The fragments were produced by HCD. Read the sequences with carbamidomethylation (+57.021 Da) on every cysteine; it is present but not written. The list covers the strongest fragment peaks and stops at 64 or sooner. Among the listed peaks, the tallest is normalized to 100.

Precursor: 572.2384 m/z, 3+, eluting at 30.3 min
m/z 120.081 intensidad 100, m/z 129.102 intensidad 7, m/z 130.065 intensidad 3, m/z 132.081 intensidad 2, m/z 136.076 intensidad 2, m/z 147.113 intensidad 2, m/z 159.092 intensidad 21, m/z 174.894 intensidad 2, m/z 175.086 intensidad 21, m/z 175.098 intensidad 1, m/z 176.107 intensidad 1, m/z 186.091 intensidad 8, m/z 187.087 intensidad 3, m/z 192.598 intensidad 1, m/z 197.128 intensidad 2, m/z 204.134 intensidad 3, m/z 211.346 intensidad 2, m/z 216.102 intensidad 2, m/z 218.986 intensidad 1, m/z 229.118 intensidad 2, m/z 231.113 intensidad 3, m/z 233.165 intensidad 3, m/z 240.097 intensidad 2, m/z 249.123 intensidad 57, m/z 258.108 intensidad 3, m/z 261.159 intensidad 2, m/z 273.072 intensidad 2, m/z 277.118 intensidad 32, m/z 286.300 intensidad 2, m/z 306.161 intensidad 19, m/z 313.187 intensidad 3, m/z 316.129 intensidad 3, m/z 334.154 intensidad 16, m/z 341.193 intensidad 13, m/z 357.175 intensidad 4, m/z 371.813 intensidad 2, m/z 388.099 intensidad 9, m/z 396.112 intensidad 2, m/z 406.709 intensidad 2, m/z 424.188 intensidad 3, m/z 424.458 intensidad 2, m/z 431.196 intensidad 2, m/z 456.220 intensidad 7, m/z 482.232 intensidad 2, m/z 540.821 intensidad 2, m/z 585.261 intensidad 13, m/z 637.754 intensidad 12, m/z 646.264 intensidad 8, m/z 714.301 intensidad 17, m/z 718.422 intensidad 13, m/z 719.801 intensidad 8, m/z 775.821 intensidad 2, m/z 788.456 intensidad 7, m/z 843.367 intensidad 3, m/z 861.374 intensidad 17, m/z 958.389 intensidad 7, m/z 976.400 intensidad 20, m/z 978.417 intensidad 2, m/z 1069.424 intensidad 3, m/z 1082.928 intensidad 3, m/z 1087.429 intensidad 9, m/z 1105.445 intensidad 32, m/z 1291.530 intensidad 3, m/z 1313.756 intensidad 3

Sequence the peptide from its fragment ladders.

A neutral mass of 1713.693 Da follows from the precursor at m/z 572.2384 with charge 3+.

y ions: C-terminus first, starting mass water plus a proton (19.018):
y1 147.113: +128.095 = K
y2 204.134: +57.021 = G
y3 341.193: +137.059 = H
y4 456.220: +115.027 = D
y5 585.261: +129.041 = E
y6 714.301: +129.040 = E
y7 861.374: +147.073 = F
y8 976.400: +115.026 = D
y9 1105.445: +129.045 = E
y10 1291.530: +186.085 = W
Final y -> MH+: 423.17 = a stretch that the mass alone does not identify

b series read N-terminus first; origin at a proton (1.007):
b2 277.118: +276.111 = a gap, perhaps E + F
b3 424.188: +147.070 = F

From these steps alone: (276.111 Da)FWEDFEEDHGK.

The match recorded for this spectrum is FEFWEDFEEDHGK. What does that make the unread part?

276.111 Da is FE, whose residues add up to 276.111.
Peptide mass: 1713.695 Da (calculated).

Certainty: 0.99
Marked peaks: 147.11 -> y1 | 204.13 -> y2 | 341.19 -> y3 | 456.22 -> y4 | 585.26 -> y5 | 714.30 -> y6 | 861.37 -> y7 | 431.20 -> y7++ | 976.40 -> y8 | 1105.45 -> y9 | 1291.53 -> y10 | 646.26 -> y10++ | 719.80 -> y11++ | 277.12 -> b2 | 424.19 -> b3 | 129.10 -> y1-H2O | 843.37 -> y7-H2O | 958.39 -> y8-H2O | 1087.43 -> y9-H2O | 637.75 -> y10-NH3++ | 249.12 -> a2 | 306.16 -> internal FW-CO | 316.13 -> internal WE | 334.15 -> internal FW | 120.08 -> immonium F | 159.09 -> immonium W